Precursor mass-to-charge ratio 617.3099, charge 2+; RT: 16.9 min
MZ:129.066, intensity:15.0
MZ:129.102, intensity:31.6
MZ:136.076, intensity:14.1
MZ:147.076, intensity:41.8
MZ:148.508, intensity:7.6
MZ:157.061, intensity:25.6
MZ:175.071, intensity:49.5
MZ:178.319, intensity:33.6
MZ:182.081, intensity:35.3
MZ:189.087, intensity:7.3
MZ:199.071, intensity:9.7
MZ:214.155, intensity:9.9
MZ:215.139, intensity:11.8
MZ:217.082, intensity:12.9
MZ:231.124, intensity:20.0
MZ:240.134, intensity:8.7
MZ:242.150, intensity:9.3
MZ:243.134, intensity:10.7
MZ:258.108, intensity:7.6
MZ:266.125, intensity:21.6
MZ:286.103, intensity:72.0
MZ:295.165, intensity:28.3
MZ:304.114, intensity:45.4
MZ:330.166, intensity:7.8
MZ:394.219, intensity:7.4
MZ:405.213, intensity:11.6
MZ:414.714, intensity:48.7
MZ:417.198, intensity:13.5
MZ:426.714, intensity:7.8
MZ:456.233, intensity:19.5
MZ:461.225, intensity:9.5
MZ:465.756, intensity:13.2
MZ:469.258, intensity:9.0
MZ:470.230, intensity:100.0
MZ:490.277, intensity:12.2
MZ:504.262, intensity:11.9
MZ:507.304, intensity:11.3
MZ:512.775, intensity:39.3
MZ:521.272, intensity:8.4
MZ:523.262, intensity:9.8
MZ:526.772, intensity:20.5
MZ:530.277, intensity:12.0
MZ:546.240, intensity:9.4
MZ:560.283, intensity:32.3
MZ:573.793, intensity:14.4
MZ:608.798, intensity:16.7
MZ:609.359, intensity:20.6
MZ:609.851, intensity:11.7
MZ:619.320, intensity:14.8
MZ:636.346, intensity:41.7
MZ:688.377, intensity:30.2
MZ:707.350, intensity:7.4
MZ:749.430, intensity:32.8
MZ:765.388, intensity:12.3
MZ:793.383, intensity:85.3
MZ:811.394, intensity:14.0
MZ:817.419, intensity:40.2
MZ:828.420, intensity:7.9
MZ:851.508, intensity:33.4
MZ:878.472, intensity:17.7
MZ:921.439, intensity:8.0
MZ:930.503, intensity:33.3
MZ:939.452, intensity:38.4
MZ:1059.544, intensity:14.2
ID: SSELEKHQLY, 0.99
PTMs: none
Calculated monoisotopic mass: 1232.6037 Da
Cleavages seen: 9 of 9
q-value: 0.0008
Taxon: Homo sapiens
Neutral mass: 1232.605 Da
Peak identities: 136.08 (immonium Y); 147.08 (a2); 157.06 (b2-H2O); 175.07 (b2); 182.08 (y1); 189.09 (internal SE-CO); 199.07 (internal SE-H2O); 214.16 (internal QL-CO); 215.14 (internal EL-CO); 217.08 (internal SE); 242.15 (internal QL); 243.13 (internal EL); 266.13 (internal HQ); 286.10 (b3-H2O); 295.17 (y2); 304.11 (b3); 330.17 (internal SEL); 394.22 (internal KHQ); 405.21 (y3-H2O); 417.20 (b4); 461.23 (b8-H2O 2+); 465.76 (y7 2+); 470.23 (b8 2+); 507.30 (internal KHQL); 521.27 (y8-H2O 2+); 523.26 (internal EKHQ); 526.77 (b9 2+); 530.28 (y8 2+); 546.24 (b5); 560.28 (y4); 573.79 (y9 2+); 608.80 (parent-NH3 2+); 688.38 (y5); 793.38 (b7-H2O); 811.39 (b7); 817.42 (y6); 921.44 (b8-H2O); 930.50 (y7); 939.45 (b8); 1059.54 (y8)

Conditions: Sample from Homo sapiens. Experimental condition: method: Orbitrap Fusion Lumos, chymotrypsin digest, EThcD. Cleavage enzyme: chymotrypsin. Ion dissociation was performed by HCD.